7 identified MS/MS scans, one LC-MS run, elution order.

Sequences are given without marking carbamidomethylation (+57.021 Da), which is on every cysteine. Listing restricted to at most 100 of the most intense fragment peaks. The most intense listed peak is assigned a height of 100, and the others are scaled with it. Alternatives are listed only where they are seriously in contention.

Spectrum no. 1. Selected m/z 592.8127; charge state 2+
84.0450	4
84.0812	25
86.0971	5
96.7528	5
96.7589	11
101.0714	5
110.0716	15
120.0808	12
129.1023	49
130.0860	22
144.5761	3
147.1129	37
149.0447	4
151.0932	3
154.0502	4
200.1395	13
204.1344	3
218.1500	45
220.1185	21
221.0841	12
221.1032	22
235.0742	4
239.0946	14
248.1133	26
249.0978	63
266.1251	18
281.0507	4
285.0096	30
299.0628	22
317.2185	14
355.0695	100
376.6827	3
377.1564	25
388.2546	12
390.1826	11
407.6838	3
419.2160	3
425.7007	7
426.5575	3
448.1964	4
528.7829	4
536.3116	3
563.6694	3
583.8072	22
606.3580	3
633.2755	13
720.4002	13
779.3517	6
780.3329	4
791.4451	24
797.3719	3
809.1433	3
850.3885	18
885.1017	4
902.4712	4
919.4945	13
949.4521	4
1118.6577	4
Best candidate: QHQANAFAVAK
Chance of being right: 0.99
From protein: cystathionine gamma-lyase (TRIADDRAFT_36312, B3S3W7); Neutral mass: 1183.611 Da
Peaks accounted for:
  84.05 imm. Q-NH3
  84.08 imm. K-NH3
  101.07 a1
  110.07 imm. H
  120.08 imm. F
  129.10 y1-H2O
  130.09 y1-NH3
  147.11 y1
  200.14 y2-H2O
  218.15 y2
  248.11 b2-H2O
  249.10 b2-NH3
  266.13 b2
  317.22 y3
  377.16 b3-NH3
  388.25 y4
  390.18 b7-H2O++
  425.70 b8-H2O++
  448.20 b4-NH3
  528.78 y10++
  583.81 p-H2O++
  606.36 y6
  633.28 b6-NH3
  720.40 y7
  779.35 b7-H2O
  780.33 b7-NH3
  791.45 y8
  797.37 b7
  850.39 b8-H2O
  902.47 y9-NH3
  919.49 y9
  949.45 b9-H2O

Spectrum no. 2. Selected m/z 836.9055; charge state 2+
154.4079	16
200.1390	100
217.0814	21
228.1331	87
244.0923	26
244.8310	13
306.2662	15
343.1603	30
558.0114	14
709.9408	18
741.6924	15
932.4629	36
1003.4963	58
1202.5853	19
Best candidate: NLDQAQAGDNMGALVR
Chance of being right: 0.90
From protein: Elongation factor Tu (TRIADDRAFT_63365, B3S4D9); Neutral mass: 1671.796 Da
Peaks accounted for:
  200.14 a2
  228.13 b2
  244.09 int DQ
  343.16 b3
  932.46 y9
  1003.50 y10
  1202.59 y12

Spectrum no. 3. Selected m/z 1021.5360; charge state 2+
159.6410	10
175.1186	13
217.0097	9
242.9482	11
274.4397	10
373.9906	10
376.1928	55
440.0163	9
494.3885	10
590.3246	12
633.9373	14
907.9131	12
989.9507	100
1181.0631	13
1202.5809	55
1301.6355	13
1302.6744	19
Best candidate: AINESILVNQQNQTISNR
Chance of being right: 0.90
From protein: ENTH domain-containing protein (TRIADDRAFT_33326, B3SCI8); Neutral mass: 2041.057 Da
Peaks accounted for:
  175.12 y1
  376.19 y3
  590.32 y5
  1202.58 y10

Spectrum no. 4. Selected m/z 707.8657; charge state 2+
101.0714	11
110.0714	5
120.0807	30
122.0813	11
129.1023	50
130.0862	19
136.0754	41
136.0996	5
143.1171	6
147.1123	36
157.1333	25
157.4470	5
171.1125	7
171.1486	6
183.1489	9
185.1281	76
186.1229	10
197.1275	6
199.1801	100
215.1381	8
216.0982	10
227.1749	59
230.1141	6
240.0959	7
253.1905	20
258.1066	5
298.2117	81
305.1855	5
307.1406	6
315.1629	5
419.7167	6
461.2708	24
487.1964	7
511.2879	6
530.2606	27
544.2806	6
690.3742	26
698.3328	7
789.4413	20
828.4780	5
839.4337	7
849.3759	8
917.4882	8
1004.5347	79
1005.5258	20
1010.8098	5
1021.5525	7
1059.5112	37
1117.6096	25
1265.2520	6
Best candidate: IIEPLDENLACK
Chance of being right: 0.90
From protein: CCR4-NOT transcription complex subunit 10 (TRIADDRAFT_52629, B3RJH6); Neutral mass: 1413.717 Da
Peaks accounted for:
  129.10 y1-H2O
  130.09 y1-NH3
  147.11 y1
  199.18 a2
  227.17 b2
  307.14 y2
  530.26 y9++
  849.38 y7
  1059.51 y9
Likely interfering peptide: IALISQVTQSQVK (2+, m/z 707.92): b2 185.13, b3 298.21, y4 461.27, y6 690.37, y7 789.44, y9 1004.53

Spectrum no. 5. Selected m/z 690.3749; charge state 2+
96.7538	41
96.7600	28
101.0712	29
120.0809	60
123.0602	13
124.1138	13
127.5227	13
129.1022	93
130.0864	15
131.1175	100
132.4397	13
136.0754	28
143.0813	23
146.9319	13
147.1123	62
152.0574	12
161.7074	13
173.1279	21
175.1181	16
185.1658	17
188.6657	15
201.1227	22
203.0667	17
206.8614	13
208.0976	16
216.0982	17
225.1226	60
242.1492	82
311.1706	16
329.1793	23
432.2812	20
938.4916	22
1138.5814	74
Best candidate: LQSLYDEVTIAK
Chance of being right: 0.90
From protein: ER membrane protein complex subunit 1 (TRIADDRAFT_37902, B3S0A1); Neutral mass: 1378.735 Da
Peaks accounted for:
  101.07 imm. Q
  129.10 y1-H2O
  130.09 y1-NH3
  136.08 imm. Y
  147.11 y1
  201.12 y2-NH3
  216.10 int QS
  225.12 b2-NH3
  242.15 b2
  311.17 b3-H2O
  329.18 b3
  432.28 y4
  938.49 y8
  1138.58 y10

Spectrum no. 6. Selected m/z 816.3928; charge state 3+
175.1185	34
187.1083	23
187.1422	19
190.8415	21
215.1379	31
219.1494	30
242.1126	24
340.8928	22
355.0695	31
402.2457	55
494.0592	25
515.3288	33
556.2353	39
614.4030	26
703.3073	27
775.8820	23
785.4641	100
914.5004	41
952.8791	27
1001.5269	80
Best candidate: (-17.03)-QSTQQFELTGEDVSEGNVINLR
Chance of being right: 0.90
From protein: Thioredoxin-like protein 1 (TRIADDRAFT_30625, B3S7S6); Neutral mass: 2446.157 Da
Peaks accounted for:
  175.12 y1
  187.11 int VS
  187.14 int LT-CO
  215.14 int LT
  402.25 y3
  515.33 y4
  556.24 b5
  614.40 y5
  703.31 b6
  785.46 y7
  914.50 y8
  1001.53 y9

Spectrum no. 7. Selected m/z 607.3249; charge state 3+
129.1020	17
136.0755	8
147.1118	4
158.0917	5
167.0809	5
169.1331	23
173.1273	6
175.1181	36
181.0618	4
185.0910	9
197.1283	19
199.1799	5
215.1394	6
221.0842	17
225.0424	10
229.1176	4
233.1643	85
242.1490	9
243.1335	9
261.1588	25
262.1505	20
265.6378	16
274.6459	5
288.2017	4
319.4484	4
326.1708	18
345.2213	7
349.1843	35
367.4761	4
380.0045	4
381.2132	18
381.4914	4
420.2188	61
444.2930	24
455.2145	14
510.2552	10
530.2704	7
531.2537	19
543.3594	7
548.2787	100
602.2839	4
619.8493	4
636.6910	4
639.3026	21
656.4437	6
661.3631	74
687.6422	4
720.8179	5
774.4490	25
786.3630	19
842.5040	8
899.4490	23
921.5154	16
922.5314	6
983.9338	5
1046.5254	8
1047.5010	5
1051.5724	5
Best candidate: IFPSPVEEFLLQASSR
Chance of being right: 0.99
From protein: FERM domain-containing protein (TRIADDRAFT_29123, B3S533); Neutral mass: 1818.953 Da
Peaks accounted for:
  158.09 y1-NH3
  167.08 int PS-H2O
  169.13 int PV-CO
  175.12 y1
  185.09 int PS
  197.13 int PV
  229.12 int VE
  233.16 a2
  242.15 int LQ
  261.16 b2
  262.15 y2
  265.64 y5-H2O++
  274.65 y5++
  326.17 int PVE
  349.18 y3
  381.21 int PSPV
  420.22 y4
  455.21 int PVEE
  510.26 int PSPVE
  530.27 y5-H2O
  531.25 y5-NH3
  548.28 y5
  602.28 int PVEEF
  639.30 int PSPVEE
  661.36 y6
  774.45 y7
  899.45 b8
  921.52 y8
  1046.53 b9

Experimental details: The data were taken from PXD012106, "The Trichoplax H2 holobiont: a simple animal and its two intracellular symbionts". The sample was prepared from Trichoplax sp. H2. The sample: material: whole animals. Enzymatic digestion was performed using trypsin. These are HCD spectra acquired on Q Exactive.